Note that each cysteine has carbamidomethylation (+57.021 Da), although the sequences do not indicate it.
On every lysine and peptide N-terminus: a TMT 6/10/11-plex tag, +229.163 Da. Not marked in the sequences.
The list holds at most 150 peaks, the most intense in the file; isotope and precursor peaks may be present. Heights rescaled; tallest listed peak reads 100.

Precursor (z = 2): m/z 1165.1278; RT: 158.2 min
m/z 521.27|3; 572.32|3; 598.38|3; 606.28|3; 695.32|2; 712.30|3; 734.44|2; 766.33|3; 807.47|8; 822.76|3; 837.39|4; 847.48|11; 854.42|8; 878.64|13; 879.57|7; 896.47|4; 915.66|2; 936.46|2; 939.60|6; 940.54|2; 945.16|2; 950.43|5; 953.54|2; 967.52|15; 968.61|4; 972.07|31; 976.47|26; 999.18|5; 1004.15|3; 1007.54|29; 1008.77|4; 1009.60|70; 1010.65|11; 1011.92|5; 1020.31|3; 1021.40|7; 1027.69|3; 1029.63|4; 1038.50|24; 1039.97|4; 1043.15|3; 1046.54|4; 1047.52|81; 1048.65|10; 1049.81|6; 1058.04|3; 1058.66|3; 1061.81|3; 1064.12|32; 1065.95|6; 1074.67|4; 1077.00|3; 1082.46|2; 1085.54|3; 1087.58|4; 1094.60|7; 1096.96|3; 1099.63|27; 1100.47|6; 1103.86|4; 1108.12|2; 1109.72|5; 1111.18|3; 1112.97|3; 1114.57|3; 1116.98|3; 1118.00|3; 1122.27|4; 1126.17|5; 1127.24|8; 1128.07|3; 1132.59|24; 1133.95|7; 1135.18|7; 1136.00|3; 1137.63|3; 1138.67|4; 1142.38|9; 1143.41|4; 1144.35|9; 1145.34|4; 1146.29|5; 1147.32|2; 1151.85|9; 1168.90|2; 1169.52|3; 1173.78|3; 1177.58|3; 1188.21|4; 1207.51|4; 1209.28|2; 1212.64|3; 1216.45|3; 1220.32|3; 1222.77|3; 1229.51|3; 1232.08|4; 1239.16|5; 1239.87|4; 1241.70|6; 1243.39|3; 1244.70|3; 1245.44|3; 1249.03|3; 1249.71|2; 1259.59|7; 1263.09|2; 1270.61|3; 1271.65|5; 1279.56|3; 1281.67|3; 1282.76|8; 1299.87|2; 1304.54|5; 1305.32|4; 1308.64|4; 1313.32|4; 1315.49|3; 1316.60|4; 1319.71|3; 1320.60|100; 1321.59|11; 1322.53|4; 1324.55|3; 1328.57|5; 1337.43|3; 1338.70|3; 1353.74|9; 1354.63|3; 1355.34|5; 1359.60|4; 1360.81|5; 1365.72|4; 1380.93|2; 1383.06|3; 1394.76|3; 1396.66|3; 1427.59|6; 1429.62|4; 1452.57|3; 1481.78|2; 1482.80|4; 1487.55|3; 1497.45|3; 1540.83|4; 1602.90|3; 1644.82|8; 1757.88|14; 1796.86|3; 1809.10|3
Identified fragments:
mz,ion
572.32,y6
1009.60,y10
1169.52,y11 +C
1282.76,y12 +L
1353.74,y13 +A
1482.80,y14 +E
606.28,b4
734.44,b5 +Q
847.48,b6 +L
976.47,b7 +E
1047.52,b8 +A
1320.60,b10 +LC
1644.82,b13 +PQV
1757.88,b14 +I
1132.59,a9
1010.65,y10+i
1048.65,b8+i
1321.59,b10+i
1354.63,y13+i
Top candidate: MSASQLEALCPQVINAALAL
Match probability: 0.90
Modifications: only the fixed ones
Calculated monoisotopic mass: 2328.2384 Da
Precursor error: +1.1 ppm
Intensity explained: 38%
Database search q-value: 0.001
Source protein: Catenin alpha-1 (CTNNA1, P35221)
Protein positions: 452-471
Measured neutral mass: 2328.241 Da
Termini: one end was not made by the enzyme

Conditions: Sample organism: Homo sapiens. Sample conditions: fraction: 18. Enzyme used for proteolysis: trypsin. Instrument = Orbitrap Fusion Lumos; fragmentation = CID. Fragment masses are of low resolution, good to about 0.5 m/z.